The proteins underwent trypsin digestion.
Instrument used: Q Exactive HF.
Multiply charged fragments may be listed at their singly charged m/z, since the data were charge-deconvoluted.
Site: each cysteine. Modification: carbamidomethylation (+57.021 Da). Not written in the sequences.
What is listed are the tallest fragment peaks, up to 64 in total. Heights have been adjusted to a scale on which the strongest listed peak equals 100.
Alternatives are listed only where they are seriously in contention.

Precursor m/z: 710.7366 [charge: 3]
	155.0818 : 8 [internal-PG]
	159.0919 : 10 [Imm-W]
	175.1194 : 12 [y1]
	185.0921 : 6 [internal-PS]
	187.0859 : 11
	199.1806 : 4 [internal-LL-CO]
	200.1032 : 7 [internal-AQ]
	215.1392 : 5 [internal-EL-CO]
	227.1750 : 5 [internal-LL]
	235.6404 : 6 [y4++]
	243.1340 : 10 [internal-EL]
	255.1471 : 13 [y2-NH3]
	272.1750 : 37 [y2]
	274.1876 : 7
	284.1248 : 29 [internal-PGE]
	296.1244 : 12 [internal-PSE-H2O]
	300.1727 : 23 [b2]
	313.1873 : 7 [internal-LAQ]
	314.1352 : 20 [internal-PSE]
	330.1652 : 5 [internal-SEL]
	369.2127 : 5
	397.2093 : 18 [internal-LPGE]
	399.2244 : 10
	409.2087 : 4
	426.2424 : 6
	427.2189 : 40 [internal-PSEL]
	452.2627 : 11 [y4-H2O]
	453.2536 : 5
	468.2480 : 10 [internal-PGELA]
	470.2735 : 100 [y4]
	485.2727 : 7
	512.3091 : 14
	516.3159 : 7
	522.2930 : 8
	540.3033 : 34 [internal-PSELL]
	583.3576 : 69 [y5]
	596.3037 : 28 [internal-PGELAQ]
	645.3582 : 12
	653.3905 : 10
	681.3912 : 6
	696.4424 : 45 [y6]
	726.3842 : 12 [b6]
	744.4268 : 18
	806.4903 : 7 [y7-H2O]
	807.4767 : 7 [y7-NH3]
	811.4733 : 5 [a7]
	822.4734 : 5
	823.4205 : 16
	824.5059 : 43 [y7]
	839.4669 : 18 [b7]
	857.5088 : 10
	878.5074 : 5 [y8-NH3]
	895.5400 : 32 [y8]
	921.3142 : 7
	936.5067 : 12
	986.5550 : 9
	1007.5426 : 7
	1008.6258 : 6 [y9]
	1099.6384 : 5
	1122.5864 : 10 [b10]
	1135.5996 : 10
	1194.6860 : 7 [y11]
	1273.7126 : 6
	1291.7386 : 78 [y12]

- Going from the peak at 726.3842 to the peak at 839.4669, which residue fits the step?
  The distance between the peaks is 113.0827, which fits the residue mass of leucine or isoleucine (L/I), 113.0841.

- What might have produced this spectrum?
  LWPSELLPGELAQILPTPR, 0.99

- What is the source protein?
  F420-dependent glucose-6-phosphate dehydrogenase (fgd4, A0ABY3YWL5), residues 232 to 250.

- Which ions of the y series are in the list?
  y1, y2, y4, y5, y6, y7, y8, y9, y11 and y12.